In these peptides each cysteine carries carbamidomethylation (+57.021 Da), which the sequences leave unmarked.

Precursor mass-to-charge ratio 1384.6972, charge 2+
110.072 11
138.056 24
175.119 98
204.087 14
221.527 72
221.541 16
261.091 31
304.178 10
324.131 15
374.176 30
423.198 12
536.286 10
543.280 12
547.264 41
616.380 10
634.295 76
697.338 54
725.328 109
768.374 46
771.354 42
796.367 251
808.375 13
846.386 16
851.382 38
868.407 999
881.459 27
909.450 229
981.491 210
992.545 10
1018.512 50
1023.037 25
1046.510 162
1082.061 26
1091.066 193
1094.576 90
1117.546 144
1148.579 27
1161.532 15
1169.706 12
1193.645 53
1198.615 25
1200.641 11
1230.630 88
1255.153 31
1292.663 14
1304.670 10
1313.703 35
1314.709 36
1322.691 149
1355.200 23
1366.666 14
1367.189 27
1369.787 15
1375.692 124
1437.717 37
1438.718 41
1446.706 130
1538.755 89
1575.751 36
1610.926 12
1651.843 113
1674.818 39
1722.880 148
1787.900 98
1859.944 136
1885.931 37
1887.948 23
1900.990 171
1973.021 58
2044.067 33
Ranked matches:
* MEIVDHALHALTDEVIIPHSGWER: 0.99
Modifications: none | Chemical formula: C123H190N34O37S | Mass error: +1.7 ppm | Bonds covered: 20 of 23 | Protein match: Catenin delta-1 (CTNND1, O60716) | Residues: 487-510 | Species: Homo sapiens | Residues whose order the peaks leave open: M1-E2, G21-E23
Marked peaks: 110.072 [immonium H], 175.119 [y1], 261.091 [b2], 324.131 [int(DHA)], 374.176 [b3], 423.198 [int(VDHA)], 547.264 [y4], 634.295 [y5], 697.338 [a6], 725.328 [b6], 768.374 [a7], 771.354 [y6], 796.367 [b7], 851.382 [y7-NH3], 868.407 [y7], 881.459 [a8], 909.450 [b8], 981.491 [y8], 1018.512 [a9], 1046.510 [b9], 1082.061 [y19-H2O++], 1091.066 [y19++], 1094.576 [y9], 1117.546 [b10], 1148.579 [y20++], 1193.645 [y10], 1230.630 [b11], 1304.670 [y11-H2O], 1322.691 [y11], 1375.692 [precursor-H2O++], 1437.717 [y12], 1438.718 [y12 isotope], 1446.706 [b13], 1538.755 [y13], 1575.751 [b14], 1651.843 [y14], 1674.818 [b15], 1722.880 [y15], 1787.900 [b16], 1859.944 [y16], 1900.990 [b17], 1973.021 [y17], 2044.067 [y18]

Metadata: Origin (species): Homo sapiens. The protease used was trypsin. MS/MS fragmentation: HCD.